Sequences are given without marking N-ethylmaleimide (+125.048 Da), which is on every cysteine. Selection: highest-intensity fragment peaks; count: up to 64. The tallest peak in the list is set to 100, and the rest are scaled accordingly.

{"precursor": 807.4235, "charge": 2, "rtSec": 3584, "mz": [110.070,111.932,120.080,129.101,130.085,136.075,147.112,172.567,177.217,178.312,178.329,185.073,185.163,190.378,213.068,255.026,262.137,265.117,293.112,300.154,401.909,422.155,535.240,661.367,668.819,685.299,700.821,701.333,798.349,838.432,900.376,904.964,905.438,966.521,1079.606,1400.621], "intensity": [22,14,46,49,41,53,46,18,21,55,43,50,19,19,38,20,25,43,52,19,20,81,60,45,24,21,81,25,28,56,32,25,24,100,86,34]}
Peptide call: YEEIIKETSNFIK (confidence 0.99)
Mods: none
Molecular formula: C74H116N16O24
Theoretical neutral mass: 1612.8348 Da
Backbone bonds with an ion: 6 of 12
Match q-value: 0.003
Measured neutral mass: 1612.832 Da
Residues whose order the peaks leave open: Y1-E2, E7-I12
Fragment ions: 120.080 (immonium F), 129.101 (y1-H2O), 130.085 (y1-NH3), 136.075 (immonium Y), 147.112 (y1), 265.117 (a2), 293.112 (b2), 422.155 (b3), 535.240 (b4), 661.367 (y11^2+), 668.819 (b11-H2O^2+), 838.432 (y7), 966.521 (y8), 1079.606 (y9)

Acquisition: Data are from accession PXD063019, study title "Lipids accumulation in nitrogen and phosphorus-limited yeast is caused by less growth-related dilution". The study's record names Yarrowia lipolytica and Rhodotorula toruloides. The sample: strain: IFO0880; material: cells; method: label-free data-dependent acquisition, Orbitrap Fusion Lumos. Peptides were generated by digestion with trypsin. Peptide fragmentation: HCD.